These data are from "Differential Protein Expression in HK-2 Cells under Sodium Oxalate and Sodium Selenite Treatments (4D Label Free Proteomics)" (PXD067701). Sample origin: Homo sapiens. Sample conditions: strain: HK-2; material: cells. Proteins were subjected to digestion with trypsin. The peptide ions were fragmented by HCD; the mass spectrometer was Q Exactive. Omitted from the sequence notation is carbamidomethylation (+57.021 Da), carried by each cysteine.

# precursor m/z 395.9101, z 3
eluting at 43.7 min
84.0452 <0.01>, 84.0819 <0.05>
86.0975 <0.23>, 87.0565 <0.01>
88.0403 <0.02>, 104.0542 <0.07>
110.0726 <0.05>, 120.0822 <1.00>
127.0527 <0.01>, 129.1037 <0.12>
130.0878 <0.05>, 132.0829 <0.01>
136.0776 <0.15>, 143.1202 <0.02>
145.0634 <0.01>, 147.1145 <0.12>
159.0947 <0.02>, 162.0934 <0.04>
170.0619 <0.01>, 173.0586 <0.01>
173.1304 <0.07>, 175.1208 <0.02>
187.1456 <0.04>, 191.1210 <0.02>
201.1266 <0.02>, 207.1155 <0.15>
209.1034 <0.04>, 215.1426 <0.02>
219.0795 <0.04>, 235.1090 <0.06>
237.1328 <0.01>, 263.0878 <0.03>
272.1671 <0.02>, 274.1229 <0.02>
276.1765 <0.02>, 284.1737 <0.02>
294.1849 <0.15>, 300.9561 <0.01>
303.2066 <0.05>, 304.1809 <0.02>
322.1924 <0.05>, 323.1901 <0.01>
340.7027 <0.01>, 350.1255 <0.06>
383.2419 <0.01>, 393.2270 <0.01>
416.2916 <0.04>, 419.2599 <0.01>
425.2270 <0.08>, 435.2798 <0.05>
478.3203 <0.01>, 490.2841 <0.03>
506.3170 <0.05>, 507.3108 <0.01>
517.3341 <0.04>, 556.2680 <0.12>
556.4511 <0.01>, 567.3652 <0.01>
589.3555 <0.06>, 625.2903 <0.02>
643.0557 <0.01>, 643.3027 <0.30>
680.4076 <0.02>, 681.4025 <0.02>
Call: HALLAYTLGVK
ID confidence: firm
Also possible: none in contention
Monoisotopic mass: 1184.6917 Da
Bonds covered: 8 of 10
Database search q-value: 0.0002
Neutral mass: 1184.708 Da
Cleavage: one end was not made by the enzyme
Residues the ladder does not order: H1-A2, G9-V10
Assigned peaks: immonium K-NH3 84.0819, immonium L/I 86.0975, immonium H 110.0726, y1-H2O 129.1037, y1-NH3 130.0878, immonium Y 136.0776, y1 147.1145, b2 209.1034, y3 303.2066, b3-H2O 304.1809, b3 322.1924, y6(2+) 340.7027, y4 416.2916, b4 435.2798, a5 478.3203, b5 506.3170, y5 517.3341, y6 680.4076